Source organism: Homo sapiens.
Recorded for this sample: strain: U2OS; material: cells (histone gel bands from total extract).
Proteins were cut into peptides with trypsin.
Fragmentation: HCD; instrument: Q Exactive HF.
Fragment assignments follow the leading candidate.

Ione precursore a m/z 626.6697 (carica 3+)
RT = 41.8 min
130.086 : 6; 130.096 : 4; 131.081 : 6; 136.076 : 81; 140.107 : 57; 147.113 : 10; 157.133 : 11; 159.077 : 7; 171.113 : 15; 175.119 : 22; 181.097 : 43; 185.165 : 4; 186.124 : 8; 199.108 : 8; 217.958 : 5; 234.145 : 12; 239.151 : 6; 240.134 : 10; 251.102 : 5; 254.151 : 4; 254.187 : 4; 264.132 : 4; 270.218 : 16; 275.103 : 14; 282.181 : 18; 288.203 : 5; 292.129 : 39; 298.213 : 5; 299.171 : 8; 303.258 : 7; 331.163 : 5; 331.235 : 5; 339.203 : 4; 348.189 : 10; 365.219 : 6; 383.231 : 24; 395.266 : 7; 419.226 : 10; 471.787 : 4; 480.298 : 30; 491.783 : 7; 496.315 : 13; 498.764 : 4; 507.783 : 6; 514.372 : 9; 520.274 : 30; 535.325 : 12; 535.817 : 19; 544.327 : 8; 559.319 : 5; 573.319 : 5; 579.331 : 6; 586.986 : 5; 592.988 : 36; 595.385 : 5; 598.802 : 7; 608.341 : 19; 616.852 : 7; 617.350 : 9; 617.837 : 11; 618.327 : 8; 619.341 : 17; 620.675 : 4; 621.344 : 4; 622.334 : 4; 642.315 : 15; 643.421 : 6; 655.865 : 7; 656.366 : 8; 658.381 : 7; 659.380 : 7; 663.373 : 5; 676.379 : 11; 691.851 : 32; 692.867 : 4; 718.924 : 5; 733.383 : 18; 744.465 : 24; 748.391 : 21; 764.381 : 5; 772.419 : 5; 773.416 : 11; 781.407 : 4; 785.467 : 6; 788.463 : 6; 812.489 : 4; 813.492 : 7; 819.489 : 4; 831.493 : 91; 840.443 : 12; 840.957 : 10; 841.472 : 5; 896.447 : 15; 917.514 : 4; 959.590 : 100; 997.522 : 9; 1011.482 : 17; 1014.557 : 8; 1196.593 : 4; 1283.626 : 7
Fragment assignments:
147.113	y1
234.145	y2
348.189	y3
419.226	y4
520.274	y5
619.341	y6
733.383	y7
896.447	y8
1011.482	y9
1196.593	y11
598.802	y11++
1283.626	y12
642.315	y12++
691.851	y13++
748.391	y14++
840.443	y15++
592.988	y16+++
199.108	b2
383.231	b3
496.315	b4
595.385	b5
491.783	b9++
573.319	b10++
130.086	y1-NH3
331.163	y3-NH3
181.097	b2-H2O
365.219	b3-H2O
171.113	a2
620.675	precursor-H2O+++
395.266	internal PK(prop)I
136.076	Imm-Y
Top candidate: TPK(prop)IVSGKDYNVTANSK
Confidence: good, 90%
Theoretical neutral mass: 1876.9894 Da | Precursor error: -1.2 ppm | Bonds covered: 15 of 16 | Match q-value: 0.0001